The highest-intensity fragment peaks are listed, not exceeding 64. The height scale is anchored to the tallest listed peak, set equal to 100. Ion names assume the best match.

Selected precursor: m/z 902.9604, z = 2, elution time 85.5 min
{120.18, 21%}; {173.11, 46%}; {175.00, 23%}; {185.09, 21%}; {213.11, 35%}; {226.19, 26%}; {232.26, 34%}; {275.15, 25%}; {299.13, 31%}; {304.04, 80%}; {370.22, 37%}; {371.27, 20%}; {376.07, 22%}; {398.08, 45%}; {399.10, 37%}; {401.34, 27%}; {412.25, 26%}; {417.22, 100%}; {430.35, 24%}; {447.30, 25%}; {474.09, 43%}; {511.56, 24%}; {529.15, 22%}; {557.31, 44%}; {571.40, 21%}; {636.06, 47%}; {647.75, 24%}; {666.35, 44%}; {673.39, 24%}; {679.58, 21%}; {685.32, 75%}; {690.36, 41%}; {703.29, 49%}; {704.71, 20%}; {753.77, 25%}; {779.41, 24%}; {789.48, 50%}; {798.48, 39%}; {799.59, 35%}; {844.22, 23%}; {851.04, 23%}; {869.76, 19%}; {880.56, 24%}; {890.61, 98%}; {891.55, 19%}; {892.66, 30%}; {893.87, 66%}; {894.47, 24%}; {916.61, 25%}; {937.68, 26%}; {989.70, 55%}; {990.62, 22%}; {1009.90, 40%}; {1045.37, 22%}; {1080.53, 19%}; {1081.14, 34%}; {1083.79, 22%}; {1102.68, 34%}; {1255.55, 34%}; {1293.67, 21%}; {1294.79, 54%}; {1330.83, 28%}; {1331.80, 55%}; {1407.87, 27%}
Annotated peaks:
  173.11 b1+
  275.15 y3+
  304.04 b2+
  417.22 b3+
  666.35 y13++
  673.39 y7-NH3+
  685.32 b6-H2O+
  690.36 y7+
  703.29 b6+
  789.48 y8+
  798.48 b7-H2O+
  890.61 y9+
  891.55 y9+ isotope
  893.87 parent-H2O++
  989.70 y10+
  990.62 y10+ isotope
  1102.68 y11+
  1331.80 y13+
Match: [+43.0058]-EMLGQTLVTVQTGEAGK - fairly high, 90%
Molecular formula: C75H129N21O28S
Calculated monoisotopic mass: 1803.9037 Da
Precursor error: +1.4 ppm
Backbone bonds with an ion: 10 of 16
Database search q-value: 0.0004
Protein: Succinate--CoA ligase [ADP-forming] subunit beta (sucC, A0A1S1P7B2)
Location: 85-101
Taxon: Methylorubrum extorquens

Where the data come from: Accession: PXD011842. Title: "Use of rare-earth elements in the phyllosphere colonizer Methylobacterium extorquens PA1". Organism: Methylorubrum extorquens PA1. Recorded for this sample: strain: PA1; material: bacterial cells. The proteins had been digested by trypsin. The spectra come from Orbitrap Fusion, and fragmentation was by HCD. Fragment m/z values are accurate only to about 0.5.